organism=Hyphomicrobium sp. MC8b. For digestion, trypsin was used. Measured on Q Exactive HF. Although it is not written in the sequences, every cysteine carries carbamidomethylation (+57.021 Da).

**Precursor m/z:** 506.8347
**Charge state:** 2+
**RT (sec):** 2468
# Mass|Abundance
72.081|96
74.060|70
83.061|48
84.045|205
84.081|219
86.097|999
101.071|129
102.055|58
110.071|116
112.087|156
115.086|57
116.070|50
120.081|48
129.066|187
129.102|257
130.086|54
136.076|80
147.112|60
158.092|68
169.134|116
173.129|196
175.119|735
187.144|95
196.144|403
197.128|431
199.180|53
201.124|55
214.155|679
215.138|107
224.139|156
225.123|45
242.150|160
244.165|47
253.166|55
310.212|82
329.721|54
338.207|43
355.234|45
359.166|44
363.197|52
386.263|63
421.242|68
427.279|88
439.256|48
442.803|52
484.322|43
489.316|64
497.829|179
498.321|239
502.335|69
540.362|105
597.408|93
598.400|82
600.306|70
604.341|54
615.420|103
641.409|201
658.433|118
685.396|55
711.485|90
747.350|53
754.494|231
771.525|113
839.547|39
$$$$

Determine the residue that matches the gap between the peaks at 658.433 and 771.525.
A gap of 113.092 fits leucine or isoleucine (L/I), residue mass 113.084.

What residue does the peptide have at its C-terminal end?
Arginine [R].

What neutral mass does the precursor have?
1011.655 Da. Working: subtract the proton mass 1.00728 from the m/z, then multiply by 2.

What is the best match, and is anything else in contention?
QILTILRR
Conf.: confident
Close rivals: none found

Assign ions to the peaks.
  175.119 y1 +R
  658.433 y5
  329.721 y5++
  771.525 y6 +L
  386.263 y6++
  442.803 y7++ +I
  242.150 b2 +QI
  355.234 b3 +L
  158.092 y1-NH3
  427.279 y3-NH3
  540.362 y4-NH3
  641.409 y5-NH3
  754.494 y6-NH3
  224.139 b2-H2O
  225.123 b2-NH3
  338.207 b3-NH3
  439.256 b4-NH3
  101.071 a1
  214.155 a2
  497.829 precursor-H2O++
  498.321 precursor-NH3++
  187.144 LT-CO internal
  197.128 LT-H2O internal
  215.138 LT internal
  484.322 TILR internal
  74.060 immonium T
  84.045 immonium Q-NH3
  86.097 immonium L/I
  112.087 immonium R-NH3

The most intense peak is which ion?
The peak at m/z 86.097 comes from immonium L/I, that is, the immonium ion of leucine or isoleucine.